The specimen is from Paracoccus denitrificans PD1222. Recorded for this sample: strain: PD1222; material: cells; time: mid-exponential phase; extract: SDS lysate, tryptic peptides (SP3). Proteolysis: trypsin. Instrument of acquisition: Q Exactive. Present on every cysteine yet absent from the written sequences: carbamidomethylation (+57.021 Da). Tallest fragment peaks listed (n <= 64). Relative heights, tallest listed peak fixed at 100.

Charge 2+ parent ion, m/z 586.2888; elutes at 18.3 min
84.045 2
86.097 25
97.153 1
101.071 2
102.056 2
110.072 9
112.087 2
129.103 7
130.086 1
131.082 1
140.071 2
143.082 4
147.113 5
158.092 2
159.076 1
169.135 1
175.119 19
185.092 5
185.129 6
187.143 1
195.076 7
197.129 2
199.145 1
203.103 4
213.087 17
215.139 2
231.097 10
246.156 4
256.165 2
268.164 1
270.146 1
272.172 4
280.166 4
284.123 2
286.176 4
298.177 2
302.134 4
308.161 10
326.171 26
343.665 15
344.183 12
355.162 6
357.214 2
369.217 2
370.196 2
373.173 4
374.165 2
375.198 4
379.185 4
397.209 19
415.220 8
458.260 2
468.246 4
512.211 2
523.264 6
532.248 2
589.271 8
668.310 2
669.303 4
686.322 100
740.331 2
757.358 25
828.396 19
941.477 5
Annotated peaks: 175.119: y(1); 532.248: y(5); 589.271: y(6); 686.322: y(7); 343.665: y(7)²⁺; 757.358: y(8); 379.185: y(8)²⁺; 828.396: y(9); 941.477: y(10); 231.097: b(2); 344.183: b(3); 415.220: b(4); 158.092: y(1)-NH3; 668.310: y(7)-H2O; 669.303: y(7)-NH3; 740.331: y(8)-NH3; 213.087: b(2)-H2O; 326.171: b(3)-H2O; 397.209: b(4)-H2O; 468.246: b(5)-H2O; 102.056: a(1); 203.103: a(2); 143.082: internal-AA; 185.129: internal-LA; 187.143: internal-TL-CO; 197.129: internal-TL-H2O; 215.139: internal-TL; 256.165: internal-LAA; 268.164: internal-TLA-H2O; 286.176: internal-TLA; 357.214: internal-TLAA; 512.211: internal-PGGGQD; 84.045: immonium E-H2O; 86.097: immonium L/I; 101.071: immonium Q; 112.087: immonium R-NH3
Possible sequences:
1) ETLAAPGGGQDR | 0.99
Molecular formula: C47H78N16O19 | Monoisotopic mass: 1170.5629 Da | Explained intensity: 79% | Bonds covered: 7 of 11 | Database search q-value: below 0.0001 | Protein: phosphoenolpyruvate--protein phosphotransferase (Pden_0863, A1B0D0) | Location: 18-29 | Organism: Paracoccus denitrificans | Precursor neutral mass: 1170.563 Da | Stretches of unproven order: E1-T2, G8-D11